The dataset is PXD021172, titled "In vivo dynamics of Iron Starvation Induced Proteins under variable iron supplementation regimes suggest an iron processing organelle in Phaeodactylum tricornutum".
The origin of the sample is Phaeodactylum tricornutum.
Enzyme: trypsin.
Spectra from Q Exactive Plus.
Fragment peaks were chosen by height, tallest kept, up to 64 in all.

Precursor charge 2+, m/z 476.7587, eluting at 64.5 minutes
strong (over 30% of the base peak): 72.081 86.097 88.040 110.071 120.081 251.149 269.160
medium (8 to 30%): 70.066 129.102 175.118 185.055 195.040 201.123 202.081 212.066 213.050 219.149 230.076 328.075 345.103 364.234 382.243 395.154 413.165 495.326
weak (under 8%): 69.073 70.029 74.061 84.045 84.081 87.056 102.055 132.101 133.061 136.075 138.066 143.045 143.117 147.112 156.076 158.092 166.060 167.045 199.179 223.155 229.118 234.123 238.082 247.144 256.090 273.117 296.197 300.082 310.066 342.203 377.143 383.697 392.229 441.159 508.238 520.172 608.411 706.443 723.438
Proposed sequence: DNDLILHL - 99%
Elemental formula: C42H69N11O14
Theoretical neutral mass: 951.5025 Da
Share of listed intensity explained: 60%
Protein: Ribulose bisphosphate carboxylase large chain (rbcL, Q9TK52)
Position in protein: 289-296
Taxon: Phaeodactylum tricornutum
Cleavage: one end was not made by the enzyme
Peak annotations: 132.101 -> y1, 269.160 -> y2, 382.243 -> y3, 495.326 -> y4, 608.411 -> y5, 723.438 -> y6, 230.076 -> b2, 345.103 -> b3, 251.149 -> y2-H2O, 364.234 -> y3-H2O, 212.066 -> b2-H2O, 213.050 -> b2-NH3, 328.075 -> b3-NH3, 441.159 -> b4-NH3, 88.040 -> a1, 202.081 -> a2, 201.123 -> int. DL-CO, 229.118 -> int. DL, 342.203 -> int. DLI, 86.097 -> immonium L/I, 87.056 -> immonium N, 110.071 -> immonium H